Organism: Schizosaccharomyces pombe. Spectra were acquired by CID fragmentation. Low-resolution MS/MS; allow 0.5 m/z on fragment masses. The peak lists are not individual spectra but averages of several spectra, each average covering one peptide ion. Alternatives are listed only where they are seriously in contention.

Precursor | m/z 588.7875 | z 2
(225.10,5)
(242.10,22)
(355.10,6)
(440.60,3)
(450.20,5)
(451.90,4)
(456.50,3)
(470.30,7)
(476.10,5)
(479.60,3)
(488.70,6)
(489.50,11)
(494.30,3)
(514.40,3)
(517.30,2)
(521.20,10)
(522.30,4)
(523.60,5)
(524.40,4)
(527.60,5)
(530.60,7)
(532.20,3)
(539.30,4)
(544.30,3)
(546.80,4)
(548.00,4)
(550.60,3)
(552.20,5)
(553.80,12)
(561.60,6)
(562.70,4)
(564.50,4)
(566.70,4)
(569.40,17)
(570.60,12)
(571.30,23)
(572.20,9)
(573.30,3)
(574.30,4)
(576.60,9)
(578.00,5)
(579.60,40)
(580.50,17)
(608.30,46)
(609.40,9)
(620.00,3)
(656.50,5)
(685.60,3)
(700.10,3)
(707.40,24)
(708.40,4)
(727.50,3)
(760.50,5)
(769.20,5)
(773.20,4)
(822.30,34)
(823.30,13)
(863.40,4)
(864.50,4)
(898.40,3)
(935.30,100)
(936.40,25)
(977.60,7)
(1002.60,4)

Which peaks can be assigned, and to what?
225.10: b2-NH3
242.10: b2
355.10: b3
450.20: y3
470.30: b4
521.20: y4
522.30: y4 M+1
569.40: b5
579.60: precursor-H2O++
608.30: y5
609.40: y5 M+1
656.50: b6
707.40: y6
708.40: y6 M+1
727.50: b7
822.30: y7
823.30: y7 M+1
935.30: y8
936.40: y8 M+1
1002.60: b9

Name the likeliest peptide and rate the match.
LQLDVSAC[+57.0215]DR [99%]

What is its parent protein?
Structural maintenance of chromosomes protein 4 (cut3, P41004), residues 856 to 865.

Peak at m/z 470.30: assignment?
For m/z 470.30, the assignment is b4: the first 4 residues (LQLD), charge 1+.

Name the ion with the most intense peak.
Ion: y8. m/z: 935.30. Corresponds to the last 8 residues (LDVSACDR), charge 1+.

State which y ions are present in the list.
y3, y4, y5, y6, y7 and y8.